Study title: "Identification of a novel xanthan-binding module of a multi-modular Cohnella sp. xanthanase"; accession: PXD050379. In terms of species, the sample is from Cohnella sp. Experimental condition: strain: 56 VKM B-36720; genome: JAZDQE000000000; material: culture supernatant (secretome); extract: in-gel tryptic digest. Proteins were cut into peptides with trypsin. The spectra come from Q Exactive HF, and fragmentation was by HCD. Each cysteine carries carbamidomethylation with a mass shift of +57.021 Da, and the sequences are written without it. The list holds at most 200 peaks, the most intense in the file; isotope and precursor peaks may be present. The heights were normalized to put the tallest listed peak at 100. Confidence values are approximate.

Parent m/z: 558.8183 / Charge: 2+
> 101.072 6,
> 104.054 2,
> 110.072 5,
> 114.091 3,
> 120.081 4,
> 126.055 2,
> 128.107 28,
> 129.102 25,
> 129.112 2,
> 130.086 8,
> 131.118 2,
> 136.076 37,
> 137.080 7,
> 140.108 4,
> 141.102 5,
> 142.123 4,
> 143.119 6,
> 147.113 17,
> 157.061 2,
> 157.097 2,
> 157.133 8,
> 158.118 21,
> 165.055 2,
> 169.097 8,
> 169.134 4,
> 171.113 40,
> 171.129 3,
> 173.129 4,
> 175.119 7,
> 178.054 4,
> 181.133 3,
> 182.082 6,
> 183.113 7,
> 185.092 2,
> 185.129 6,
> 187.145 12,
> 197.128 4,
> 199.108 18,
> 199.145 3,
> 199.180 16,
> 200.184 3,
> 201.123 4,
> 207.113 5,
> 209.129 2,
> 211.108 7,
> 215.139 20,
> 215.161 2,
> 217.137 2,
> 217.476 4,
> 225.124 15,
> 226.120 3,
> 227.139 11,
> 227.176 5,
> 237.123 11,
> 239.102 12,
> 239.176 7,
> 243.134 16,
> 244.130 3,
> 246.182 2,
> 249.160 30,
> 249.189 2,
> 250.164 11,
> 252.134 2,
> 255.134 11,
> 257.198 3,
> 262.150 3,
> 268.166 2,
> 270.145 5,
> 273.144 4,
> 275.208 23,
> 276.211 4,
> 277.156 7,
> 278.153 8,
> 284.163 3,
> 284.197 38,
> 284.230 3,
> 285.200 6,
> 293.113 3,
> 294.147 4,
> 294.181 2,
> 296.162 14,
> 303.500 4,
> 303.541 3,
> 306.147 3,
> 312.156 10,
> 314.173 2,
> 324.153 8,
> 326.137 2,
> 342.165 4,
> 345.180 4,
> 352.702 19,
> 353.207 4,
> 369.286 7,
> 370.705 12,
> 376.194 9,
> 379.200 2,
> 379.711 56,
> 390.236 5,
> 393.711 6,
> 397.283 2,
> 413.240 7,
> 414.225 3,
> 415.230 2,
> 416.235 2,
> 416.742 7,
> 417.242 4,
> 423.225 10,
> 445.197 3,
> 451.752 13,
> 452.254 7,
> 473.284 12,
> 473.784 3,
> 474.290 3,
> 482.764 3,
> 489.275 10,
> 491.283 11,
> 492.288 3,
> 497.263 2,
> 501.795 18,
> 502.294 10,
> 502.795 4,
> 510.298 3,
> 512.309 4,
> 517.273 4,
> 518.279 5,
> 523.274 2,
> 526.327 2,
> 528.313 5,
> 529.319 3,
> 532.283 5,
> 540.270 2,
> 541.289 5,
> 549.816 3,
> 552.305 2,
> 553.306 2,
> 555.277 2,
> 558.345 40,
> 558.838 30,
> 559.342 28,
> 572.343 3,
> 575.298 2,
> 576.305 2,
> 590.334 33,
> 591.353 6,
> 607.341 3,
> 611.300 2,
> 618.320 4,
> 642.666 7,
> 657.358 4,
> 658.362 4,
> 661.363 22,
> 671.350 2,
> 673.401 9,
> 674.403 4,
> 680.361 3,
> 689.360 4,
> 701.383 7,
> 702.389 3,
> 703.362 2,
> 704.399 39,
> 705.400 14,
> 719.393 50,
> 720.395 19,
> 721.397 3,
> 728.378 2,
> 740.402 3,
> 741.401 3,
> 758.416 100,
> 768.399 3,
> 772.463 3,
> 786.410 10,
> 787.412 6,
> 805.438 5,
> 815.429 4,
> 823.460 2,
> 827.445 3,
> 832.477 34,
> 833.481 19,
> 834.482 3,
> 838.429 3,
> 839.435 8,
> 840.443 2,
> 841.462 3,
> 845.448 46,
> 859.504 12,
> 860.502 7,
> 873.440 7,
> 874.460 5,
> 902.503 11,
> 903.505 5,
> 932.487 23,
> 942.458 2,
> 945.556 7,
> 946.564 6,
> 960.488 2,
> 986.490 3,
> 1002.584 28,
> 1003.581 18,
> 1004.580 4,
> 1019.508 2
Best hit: LTPTPPSYIK
P(correct): 90%
Mods: none; Elemental formula: C53H85N11O15; Theoretical neutral mass: 1115.6227 Da; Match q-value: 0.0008; Source protein: ABC transporter ATP-binding protein (KB449_21920, A0ABT6TLD2); Position in protein: 58-67; Stretches of unproven order: L1-T2, P3-T4, S7-I9
Identified fragments: 129.102 [y1-H2O+], 130.086 [y1-NH3+], 136.076 [imm Y], 137.080 [imm Y iso1], 147.113 [y1+], 187.145 [a2+], 197.128 [b2-H2O+], 215.139 [b2+], 284.197 [a3+], 285.200 [a3+ iso1], 294.181 [b3-H2O+], 352.702 [y6++], 353.207 [y6++ iso1], 413.240 [b4+], 451.752 [y8++], 452.254 [y8++ iso1], 549.816 [parent-H2O++], 607.341 [b6+], 704.399 [y6+], 705.400 [y6+ iso1], 839.435 [b8-H2O+], 840.443 [b8-H2O+ iso1], 902.503 [y8+], 903.505 [y8+ iso1]